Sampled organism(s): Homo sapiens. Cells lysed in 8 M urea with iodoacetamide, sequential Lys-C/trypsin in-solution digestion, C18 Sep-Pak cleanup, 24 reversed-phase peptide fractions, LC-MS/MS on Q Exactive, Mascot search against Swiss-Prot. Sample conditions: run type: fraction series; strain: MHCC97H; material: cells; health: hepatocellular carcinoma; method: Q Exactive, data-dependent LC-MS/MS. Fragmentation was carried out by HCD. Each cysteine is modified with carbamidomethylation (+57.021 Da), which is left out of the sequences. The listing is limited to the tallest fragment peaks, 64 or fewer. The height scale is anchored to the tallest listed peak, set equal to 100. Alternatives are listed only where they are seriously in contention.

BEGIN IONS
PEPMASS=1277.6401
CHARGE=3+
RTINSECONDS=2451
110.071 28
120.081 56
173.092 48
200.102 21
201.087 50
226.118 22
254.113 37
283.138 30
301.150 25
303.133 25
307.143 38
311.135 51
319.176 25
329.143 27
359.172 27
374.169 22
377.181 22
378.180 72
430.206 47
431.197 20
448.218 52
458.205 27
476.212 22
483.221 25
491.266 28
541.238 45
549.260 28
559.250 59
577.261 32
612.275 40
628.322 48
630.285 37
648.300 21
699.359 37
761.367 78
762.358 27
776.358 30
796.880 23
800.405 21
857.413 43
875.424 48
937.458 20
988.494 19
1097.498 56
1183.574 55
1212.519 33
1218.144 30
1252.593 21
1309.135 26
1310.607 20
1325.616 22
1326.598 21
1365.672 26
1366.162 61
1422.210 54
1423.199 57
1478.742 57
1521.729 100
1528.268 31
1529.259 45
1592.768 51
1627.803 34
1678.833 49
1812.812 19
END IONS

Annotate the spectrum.
Imm-H: 110.07
Imm-F: 120.08
a2: 173.09
int(AQ): 200.10
b2: 201.09
b3-H2O: 254.11
int(PGQ): 283.14
a4: 301.15
y2: 307.14
b4-H2O: 311.14
b4: 329.14
int(AGFT): 377.18
y3: 378.18
a5: 448.22
b5-H2O: 458.21
b5: 476.21
y4: 491.27
y9^2+: 549.26
b6-H2O: 559.25
b6: 577.26
y5: 628.32
b7-H2O: 630.29
b7: 648.30
y6: 699.36
y13^2+: 761.37
b8: 776.36
y14^2+: 796.88
y7: 800.41
b9-H2O: 857.41
b9: 875.42
y8: 937.46
b10: 988.49
y9: 1097.50
y22^2+: 1183.57
y10: 1212.52
y24^2+: 1309.14
y11: 1325.62
y25^2+: 1365.67
y25^2+ iso1: 1366.16
y26^2+: 1422.21
y27^2+: 1478.74
y13: 1521.73
y28^2+: 1528.27
y14: 1592.77
y30^2+: 1627.80

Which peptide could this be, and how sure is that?
EAAGFTAQVIILNHPGQISAGYAPVLDCHTAHIACK
Certainty: very high

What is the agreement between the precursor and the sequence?
m/z (calc) = 1277.6417; error = -1.2 ppm.

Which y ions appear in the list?
y2, y3, y4, y5, y6, y7, y8, y9, y10, y11, y13, y14, y22, y24, y25, y26, y27, y28 and y30.

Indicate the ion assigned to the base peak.
The ion at m/z 1521.729 is y13, corresponding to the last 13 residues (PVLDCHTAHIACK), charge 1+.

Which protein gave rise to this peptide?
Elongation factor 1-alpha 1 (EEF1A1, P68104), residues 336 to 371.